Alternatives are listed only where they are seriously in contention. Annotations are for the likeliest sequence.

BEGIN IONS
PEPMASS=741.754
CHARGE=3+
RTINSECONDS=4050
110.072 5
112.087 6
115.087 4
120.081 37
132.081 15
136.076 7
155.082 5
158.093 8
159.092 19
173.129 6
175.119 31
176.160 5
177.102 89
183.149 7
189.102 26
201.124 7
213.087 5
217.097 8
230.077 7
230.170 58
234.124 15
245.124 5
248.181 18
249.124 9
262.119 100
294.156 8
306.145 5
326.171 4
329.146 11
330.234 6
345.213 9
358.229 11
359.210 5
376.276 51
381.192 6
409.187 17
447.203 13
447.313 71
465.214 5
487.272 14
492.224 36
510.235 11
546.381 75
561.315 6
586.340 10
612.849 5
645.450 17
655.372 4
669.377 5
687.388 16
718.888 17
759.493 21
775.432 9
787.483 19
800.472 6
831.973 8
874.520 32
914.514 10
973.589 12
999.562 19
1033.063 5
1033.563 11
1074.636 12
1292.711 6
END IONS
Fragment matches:
175.12 → y1
561.32 → y4
787.48 → y6
999.56 → y8
655.37 → y11++
358.23 → b1
487.27 → b2
586.34 → b3
687.39 → b4
800.47 → b5
914.51 → b6
612.85 → b9++
718.89 → b11++
775.43 → b12++
831.97 → b13++
158.09 → y1-NH3
245.12 → y2-NH3
1292.71 → y11-NH3
669.38 → b4-H2O
330.23 → a1
326.17 → PDL internal
112.09 → imm R-NH3
159.09 → imm W
230.17 → intact tag
Proposed peptide: [+229.1629]-QEVTINPGRPDLIWLSR
Est. probability: 0.99
Explained intensity: 27% | Cleavages seen: 11 of 16 | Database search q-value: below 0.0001 | From protein: Transcriptional regulator, XRE family (Synpcc7942_1056, Q31PD3) | Protein positions: 208-224

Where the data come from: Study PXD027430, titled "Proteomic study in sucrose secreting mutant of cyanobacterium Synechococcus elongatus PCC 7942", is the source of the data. This sample is of Synechococcus elongatus PCC 7942 = FACHB-805 origin. Experimental condition: strain: PCC 7942. The digestion used trypsin. The peptides were measured on Q Exactive HF.